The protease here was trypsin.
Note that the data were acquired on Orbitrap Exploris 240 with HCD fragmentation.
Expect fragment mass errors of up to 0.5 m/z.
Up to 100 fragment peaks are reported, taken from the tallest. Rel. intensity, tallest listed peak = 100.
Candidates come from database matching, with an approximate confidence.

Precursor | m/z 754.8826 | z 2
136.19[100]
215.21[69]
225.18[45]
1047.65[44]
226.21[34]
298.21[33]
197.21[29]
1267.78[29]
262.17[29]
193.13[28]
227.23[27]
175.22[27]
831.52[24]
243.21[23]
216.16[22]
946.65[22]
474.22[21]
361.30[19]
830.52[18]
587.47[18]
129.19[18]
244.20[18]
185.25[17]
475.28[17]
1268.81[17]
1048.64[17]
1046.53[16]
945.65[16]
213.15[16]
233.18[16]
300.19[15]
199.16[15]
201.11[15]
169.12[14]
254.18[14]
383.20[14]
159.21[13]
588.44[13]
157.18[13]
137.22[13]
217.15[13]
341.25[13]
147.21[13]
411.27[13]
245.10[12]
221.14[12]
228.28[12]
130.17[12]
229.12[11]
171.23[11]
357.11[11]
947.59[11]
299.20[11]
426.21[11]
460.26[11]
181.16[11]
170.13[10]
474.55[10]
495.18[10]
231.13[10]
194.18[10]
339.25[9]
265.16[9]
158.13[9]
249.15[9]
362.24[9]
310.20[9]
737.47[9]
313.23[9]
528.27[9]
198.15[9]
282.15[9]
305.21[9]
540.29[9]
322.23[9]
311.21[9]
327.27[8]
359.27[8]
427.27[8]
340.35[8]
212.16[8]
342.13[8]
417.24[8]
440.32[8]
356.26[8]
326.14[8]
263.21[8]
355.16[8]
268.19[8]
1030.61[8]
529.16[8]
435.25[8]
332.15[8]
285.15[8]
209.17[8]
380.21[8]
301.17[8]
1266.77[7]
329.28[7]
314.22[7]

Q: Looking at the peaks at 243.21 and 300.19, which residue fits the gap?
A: It works out to 56.98, which fits glycine (G) (residue mass 57.02).

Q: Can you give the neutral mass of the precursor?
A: With 1.00728 as the proton mass, (m/z − 1.00728) × 2 = 1507.751 Da.

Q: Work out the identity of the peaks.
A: 136.19 [immonium Y]; 157.18 [y1-H2O]; 175.22 [y1]; 215.21 [a2]; 225.18 [b2-H2O]; 243.21 [b2]; 262.17 [y2]; 282.15 [b3-H2O]; 300.19 [b3]; 361.30 [y3]; 435.25 [a4]; 474.22 [y4]; 587.47 [y5]; 830.52 [y7]; 945.65 [y8]; 1046.53 [y9]; 1266.77 [y11]

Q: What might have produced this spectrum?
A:
1) ELGYTDNEILVSR	99%

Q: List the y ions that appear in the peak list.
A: y1, y2, y3, y4, y5, y7, y8, y9 and y11.

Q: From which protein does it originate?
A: polyribonucleotide nucleotidyltransferase (LOC413542, A0A7M7GWU4), residues 117 to 129.